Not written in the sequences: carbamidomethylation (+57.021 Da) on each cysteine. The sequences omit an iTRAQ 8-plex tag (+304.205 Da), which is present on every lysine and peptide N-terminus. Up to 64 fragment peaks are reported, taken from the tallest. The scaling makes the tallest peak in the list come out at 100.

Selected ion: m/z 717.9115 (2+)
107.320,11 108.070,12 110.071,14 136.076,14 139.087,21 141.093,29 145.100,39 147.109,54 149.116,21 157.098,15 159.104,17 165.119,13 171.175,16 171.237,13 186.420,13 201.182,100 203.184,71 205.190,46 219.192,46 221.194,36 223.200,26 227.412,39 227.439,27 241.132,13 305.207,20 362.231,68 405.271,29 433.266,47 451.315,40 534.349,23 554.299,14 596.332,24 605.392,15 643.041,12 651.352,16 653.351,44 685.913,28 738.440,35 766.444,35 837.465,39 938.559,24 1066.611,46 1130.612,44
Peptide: GAYGLAM[Oxidation]K
Certainty: very high, 99%
Mods: oxidation on M7; Formula: C50[13C]14H107N15[15N]2O17S; Calculated mass: 1433.8162 Da; Precursor mass error: -5.4 ppm; Precursor neutral mass: 1433.808 Da; Residues the ladder does not order: none
Fragment matches: y1 451.315, b1 362.231, b2 433.266, b3 596.332, b4 653.351, b5 766.444, b6 837.465, y2-CH4SO 534.349, y3-CH4SO 605.392, y6-CH4SO 938.559, a2 405.271, a5 738.440, prec-CH4SO++ 685.913, imm. Y 136.076, cleaved tag 305.207

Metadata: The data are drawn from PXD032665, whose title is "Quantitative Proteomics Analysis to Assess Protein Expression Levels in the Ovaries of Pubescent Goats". The sample originates from Capra hircus. Sample details: strain: Anhui white goat; material: ovary; itraq mix: prepubertal and pubertal ovaries. Proteolysis: trypsin. What were the spectra measured on? Q Exactive HF.